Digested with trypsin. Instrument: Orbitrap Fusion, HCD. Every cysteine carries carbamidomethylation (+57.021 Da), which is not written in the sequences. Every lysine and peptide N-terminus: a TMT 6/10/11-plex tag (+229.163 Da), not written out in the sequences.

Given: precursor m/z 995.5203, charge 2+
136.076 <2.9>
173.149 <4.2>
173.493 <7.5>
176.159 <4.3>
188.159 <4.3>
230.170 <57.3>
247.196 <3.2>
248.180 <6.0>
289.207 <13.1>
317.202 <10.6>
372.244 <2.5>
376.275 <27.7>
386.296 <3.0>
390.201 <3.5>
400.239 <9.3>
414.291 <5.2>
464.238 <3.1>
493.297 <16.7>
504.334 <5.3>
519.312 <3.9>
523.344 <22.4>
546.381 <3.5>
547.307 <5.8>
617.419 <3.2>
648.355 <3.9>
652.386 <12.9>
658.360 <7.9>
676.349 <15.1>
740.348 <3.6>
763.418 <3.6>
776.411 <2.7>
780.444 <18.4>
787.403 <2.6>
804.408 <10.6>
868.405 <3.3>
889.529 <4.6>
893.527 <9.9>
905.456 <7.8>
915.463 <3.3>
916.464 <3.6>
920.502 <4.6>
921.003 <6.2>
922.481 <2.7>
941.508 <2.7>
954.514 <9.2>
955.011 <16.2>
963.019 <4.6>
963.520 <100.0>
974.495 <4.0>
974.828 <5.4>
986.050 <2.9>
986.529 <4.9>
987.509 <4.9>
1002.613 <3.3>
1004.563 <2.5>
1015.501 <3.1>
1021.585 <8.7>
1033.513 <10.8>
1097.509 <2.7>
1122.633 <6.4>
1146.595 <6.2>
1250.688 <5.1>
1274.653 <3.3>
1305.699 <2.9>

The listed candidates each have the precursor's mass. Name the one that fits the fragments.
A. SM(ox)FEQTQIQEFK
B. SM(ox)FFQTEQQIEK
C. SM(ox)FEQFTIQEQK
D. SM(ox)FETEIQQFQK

Pick A, SM(ox)FEQTQIQEFK. Matched ions (b and y): 13 for A, 3 for B, 8 for C and 6 for D.

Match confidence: 99%
Labelled peaks: 230.170 is intact tag; 289.207 is a1; 317.202 is b1; 376.275 is y1; 400.239 is b2-CH4SO; 464.238 is b2; 523.344 is y2; 547.307 is b3-CH4SO; 652.386 is y3; 676.349 is b4-CH4SO; 740.348 is b4; 763.418 is y4-NH3; 780.444 is y4; 804.408 is b5-CH4SO; 868.405 is b5; 893.527 is y5; 905.456 is b6-CH4SO; 963.520 is prec-CH4SO++; 1004.563 is y6-NH3; 1021.585 is y6; 1033.513 is b7-CH4SO; 1097.509 is b7; 1122.633 is y7; 1146.595 is b8-CH4SO; 1250.688 is y8; 1274.653 is b9-CH4SO